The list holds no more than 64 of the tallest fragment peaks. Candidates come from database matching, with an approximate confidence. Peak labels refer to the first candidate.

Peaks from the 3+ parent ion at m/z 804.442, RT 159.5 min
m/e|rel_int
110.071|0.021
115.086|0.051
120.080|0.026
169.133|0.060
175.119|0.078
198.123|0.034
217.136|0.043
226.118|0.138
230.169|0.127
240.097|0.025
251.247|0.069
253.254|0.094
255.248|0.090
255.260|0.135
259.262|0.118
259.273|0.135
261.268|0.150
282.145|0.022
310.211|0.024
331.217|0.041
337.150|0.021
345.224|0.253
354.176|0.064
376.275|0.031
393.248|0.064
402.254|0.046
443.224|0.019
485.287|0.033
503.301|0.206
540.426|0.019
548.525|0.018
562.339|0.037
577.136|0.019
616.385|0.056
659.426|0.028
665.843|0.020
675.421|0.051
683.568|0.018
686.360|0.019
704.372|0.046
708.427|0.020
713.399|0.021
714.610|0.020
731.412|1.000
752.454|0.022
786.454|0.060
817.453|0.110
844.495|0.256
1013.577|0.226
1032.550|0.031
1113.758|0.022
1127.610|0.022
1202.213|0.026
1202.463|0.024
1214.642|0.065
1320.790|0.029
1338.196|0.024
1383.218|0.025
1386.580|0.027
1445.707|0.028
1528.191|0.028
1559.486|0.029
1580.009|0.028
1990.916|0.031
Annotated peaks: 175.119 = y1, 345.224 = y3, 704.372 = y6, 817.453 = y7, 1013.577 = y9, 1214.642 = y11, 331.217 = b1, 402.254 = b2, 503.301 = b3, 616.385 = b4, 731.412 = b5, 844.495 = b6, 443.224 = y4-NH3, 686.360 = y6-H2O, 485.287 = b3-H2O, 713.399 = b5-H2O, 198.123 = internal PQ-CO, 226.118 = internal PQ, 310.211 = internal PVI, 354.176 = internal PQQ, 230.169 = cleaved tag
ID: [TMT6plex]-TATIDIPQQSNPVIMIDGIR (99%)
Monoisotopic mass: 2410.3093 Da
Share of listed intensity explained: 61%
Cleavages seen: 12 of 19
Protein: Uncharacterized protein (MGAL_10B009191, A0A8B6F247)
Position in protein: 441-460
Precursor neutral mass: 2410.304 Da
Residues whose order the peaks leave open: P7-Q9, S10-N11, P12-V13, M15-D17, G18-I19

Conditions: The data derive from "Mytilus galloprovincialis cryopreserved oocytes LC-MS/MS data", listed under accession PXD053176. The sample comes from Mytilus galloprovincialis. The sample: material: oocytes; multiplexed conditions: seawater control, DMSO 1.5 M, ethylene glycol 1.5 M, each cryoprotectant with flash freezing or monitored slow freezing; fraction: 5. The protease here was trypsin. The instrument in this experiment was LTQ Orbitrap Elite.